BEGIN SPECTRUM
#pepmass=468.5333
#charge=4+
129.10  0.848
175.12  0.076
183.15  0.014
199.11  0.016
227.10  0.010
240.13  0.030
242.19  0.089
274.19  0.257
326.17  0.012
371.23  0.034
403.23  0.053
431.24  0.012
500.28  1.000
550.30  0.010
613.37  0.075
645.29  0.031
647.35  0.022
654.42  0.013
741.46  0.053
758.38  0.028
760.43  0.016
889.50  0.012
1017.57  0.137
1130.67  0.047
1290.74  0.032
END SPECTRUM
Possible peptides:
#1 LKEPIHGELLKIPEVR [99%]
Calculated monoisotopic mass: 1870.1040 Da
Precursor mass error: +0.0 ppm
Explained intensity: 65%
Taxon: Nitrososphaera viennensis
Annotation:
- 175.12: y1
- 274.19: y2
- 403.23: y3
- 500.28: y4
- 613.37: y5
- 741.46: y6
- 1290.74: y11
- 242.19: b2
- 371.23: b3
- 1017.57: b9
- 1130.67: b10
- 199.11: internal EP-CO
- 227.10: internal EP
- 326.17: internal PEV
- 647.35: internal PIHGEL

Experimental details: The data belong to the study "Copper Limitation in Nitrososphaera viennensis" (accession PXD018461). Origin (species): Nitrososphaera viennensis EN76. Experimental condition: strain: EN76; material: cells; treatment: copper limitation (TETA chelator); time: 13 days; extract: TRIzol protein extract. Proteins were digested with trypsin. The data come from Q Exactive Plus. Fragments with a clear isotope pattern were recalculated as singly charged ions.